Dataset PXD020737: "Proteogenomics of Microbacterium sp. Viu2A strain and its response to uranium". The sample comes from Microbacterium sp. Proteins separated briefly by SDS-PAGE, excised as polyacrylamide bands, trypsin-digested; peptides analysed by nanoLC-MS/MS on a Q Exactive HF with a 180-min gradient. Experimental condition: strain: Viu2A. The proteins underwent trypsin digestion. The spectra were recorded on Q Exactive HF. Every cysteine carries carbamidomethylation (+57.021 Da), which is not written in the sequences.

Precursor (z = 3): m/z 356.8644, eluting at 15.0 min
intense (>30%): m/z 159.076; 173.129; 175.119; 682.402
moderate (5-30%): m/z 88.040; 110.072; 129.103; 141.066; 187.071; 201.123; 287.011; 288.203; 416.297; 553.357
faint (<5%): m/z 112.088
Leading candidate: DATVEHKLR
Probability: 99%
Also possible: none in contention
Precursor error: -0.9 ppm | Intensity explained: 94% | Backbone bonds with an ion: 6 of 8 | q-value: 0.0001 | Residues whose order the peaks leave open: D1-A2, T3-V4
Assigned peaks: 88.040 -> a1 | 110.072 -> H immonium | 112.088 -> R-17 immonium | 159.076 -> a2 | 173.129 -> int TV-28 | 175.119 -> y1 | 187.071 -> b2 | 201.123 -> int TV | 288.203 -> y2 | 416.297 -> y3 | 553.357 -> y4 | 682.402 -> y5